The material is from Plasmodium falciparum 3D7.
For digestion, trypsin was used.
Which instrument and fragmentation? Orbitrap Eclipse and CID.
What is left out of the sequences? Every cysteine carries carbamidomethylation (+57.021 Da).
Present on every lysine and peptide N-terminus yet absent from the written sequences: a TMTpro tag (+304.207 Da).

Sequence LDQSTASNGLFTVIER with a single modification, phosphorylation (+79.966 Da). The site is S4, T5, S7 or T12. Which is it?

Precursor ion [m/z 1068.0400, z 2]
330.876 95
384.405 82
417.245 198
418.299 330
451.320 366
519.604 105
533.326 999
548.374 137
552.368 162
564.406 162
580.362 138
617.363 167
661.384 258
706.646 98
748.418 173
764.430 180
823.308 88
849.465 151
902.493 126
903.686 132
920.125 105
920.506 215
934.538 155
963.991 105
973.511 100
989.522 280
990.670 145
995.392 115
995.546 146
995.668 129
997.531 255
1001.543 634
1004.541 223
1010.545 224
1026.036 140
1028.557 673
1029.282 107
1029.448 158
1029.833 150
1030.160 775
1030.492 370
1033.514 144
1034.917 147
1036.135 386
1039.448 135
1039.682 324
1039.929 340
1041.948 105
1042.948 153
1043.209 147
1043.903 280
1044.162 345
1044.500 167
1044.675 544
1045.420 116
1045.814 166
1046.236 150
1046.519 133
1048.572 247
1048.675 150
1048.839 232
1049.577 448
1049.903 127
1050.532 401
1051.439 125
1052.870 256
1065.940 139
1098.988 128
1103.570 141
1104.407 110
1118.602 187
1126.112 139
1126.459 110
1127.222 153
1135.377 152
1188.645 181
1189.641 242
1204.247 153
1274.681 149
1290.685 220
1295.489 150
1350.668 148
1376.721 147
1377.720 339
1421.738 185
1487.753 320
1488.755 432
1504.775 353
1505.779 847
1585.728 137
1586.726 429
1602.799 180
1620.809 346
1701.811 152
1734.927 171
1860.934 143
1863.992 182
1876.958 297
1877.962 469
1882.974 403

The modification is placed on S7, which gives LDQSTAS[Phospho]NGLFTVIER. b5 at 849.465 and b6 at 920.506: consistent with S7, not with T5. Putting the modification on S7 matches b4 at 748.418, b5 at 849.465 and b6 at 920.506; putting it on S4 does not. S7, not T12, is consistent with y5 at 617.363, y6 at 764.430 and y9 at 1048.572.

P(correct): 99%
Ion assignments:
y3	417.25
y5	617.36
y6	764.43
y8	934.54
y9	1048.57
b1	418.30
b2	533.33
b3	661.38
b4	748.42
b5	849.47
b6	920.51
y11-H3PO4	1188.65
y13-H3PO4	1376.72
y14-H3PO4	1504.78
y14-NH3	1585.73
b6-H2O	902.49
b7-H3PO4	989.52
b8-H3PO4	1103.57
b13-NH3	1701.81
y11-H3PO4 iso1	1189.64